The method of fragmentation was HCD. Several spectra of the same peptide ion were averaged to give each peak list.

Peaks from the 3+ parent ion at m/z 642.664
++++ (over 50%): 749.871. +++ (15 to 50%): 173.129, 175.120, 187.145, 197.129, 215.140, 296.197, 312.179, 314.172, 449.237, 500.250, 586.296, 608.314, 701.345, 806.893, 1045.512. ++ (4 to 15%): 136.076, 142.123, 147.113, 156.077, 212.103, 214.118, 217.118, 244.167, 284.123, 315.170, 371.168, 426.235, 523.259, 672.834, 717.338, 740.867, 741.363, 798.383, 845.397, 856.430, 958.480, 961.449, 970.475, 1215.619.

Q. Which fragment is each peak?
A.
ion	m/z
y1	175.12
y2	312.18
y3	449.24
y4	586.30
y5	717.34
y6	845.40
y7	958.48
y8	1045.51
y8++	523.26
y10	1215.62
y10++	608.31
y11++	672.83
y12++	701.35
y13++	749.87
y14++	806.89
y15++	856.43
b2	215.14
y13-H2O++	740.87
y13-NH3++	741.36
y14-NH3++	798.38
b2-H2O	197.13
b3-H2O	296.20
a2	187.15
internal NP	212.10
internal VN	214.12
internal PGE	284.12
internal TVN	315.17

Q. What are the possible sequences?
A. ITVNPGEGLSLQMHHHR (99%)

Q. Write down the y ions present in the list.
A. y1, y2, y3, y4, y5, y6, y7, y8, y10, y11, y12, y13, y14 and y15.

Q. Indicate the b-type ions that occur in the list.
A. b2.

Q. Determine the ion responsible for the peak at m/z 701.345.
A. The peak at m/z 701.345 belongs to y12++, i.e. the last 12 residues (GEGLSLQMHHHR), charge 2+.